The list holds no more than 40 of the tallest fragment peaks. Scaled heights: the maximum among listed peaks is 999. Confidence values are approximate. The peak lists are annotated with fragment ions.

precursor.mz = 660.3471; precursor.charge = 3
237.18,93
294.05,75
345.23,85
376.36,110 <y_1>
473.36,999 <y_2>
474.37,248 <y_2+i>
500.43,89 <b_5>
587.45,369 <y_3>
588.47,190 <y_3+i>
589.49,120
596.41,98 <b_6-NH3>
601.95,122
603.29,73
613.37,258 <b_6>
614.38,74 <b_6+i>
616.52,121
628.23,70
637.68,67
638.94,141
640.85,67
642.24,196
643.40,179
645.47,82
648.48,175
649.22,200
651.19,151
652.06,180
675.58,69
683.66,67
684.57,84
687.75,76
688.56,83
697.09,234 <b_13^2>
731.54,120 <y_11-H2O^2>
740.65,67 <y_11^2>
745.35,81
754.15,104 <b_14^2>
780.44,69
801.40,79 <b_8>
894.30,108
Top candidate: VNASQLSTYEDLANPK[TMT6plex] - 0.75; or none of these - 0.25
Observed mass: 1978.019 Da

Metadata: The specimen is from Synechococcus elongatus PCC 7942 = FACHB-805. Sample details: strain: PCC 7942; time: dawn; extract: insoluble pellet fraction. Enzyme: trypsin. Spectra from Orbitrap Fusion Lumos, fragmentation method CID. Fragment m/z values are accurate only to about 0.5.